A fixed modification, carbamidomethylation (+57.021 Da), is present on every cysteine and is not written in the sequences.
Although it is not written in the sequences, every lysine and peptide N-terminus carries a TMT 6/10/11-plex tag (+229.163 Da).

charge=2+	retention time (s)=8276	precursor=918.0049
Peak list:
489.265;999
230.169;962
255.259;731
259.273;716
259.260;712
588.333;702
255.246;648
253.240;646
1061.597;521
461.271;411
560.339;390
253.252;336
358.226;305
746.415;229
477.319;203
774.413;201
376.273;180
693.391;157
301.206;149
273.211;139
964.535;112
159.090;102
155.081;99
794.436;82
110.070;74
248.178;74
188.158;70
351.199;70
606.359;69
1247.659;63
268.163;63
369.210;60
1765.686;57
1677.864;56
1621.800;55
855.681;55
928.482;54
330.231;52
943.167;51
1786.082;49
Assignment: AGMVWPGLTSETK
Confidence: 99%
Alternative assignments: nothing close
PTMs: only the fixed ones
Precursor error: -6.1 ppm
Matched intensity: 59%
Cleavages seen: 12 of 12
Order not fixed by the main ion series: none
Interpreted peaks:
- y1, 376.273
- y2, 477.319
- y3, 606.359
- y4, 693.391
- y5, 794.436
- y7, 964.535
- y8, 1061.597
- y9, 1247.659
- b1, 301.206
- b2, 358.226
- b3, 489.265
- b4, 588.333
- b5, 774.413
- b7, 928.482
- a1, 273.211
- a2, 330.231
- a3, 461.271
- a4, 560.339
- a5, 746.415
- internal-PG, 155.081
- internal-PGL, 268.163
- internal-PGLT, 369.210
- imm(W), 159.090
- cleaved tag, 230.169

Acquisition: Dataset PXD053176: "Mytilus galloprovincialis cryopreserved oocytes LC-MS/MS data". Species: Mytilus galloprovincialis. Conditions of this sample: material: oocytes; multiplexed conditions: seawater control, DMSO 1.5 M, ethylene glycol 1.5 M, each cryoprotectant with flash freezing or monitored slow freezing; fraction: 7. Digestion: trypsin. These spectra were measured on LTQ Orbitrap Elite.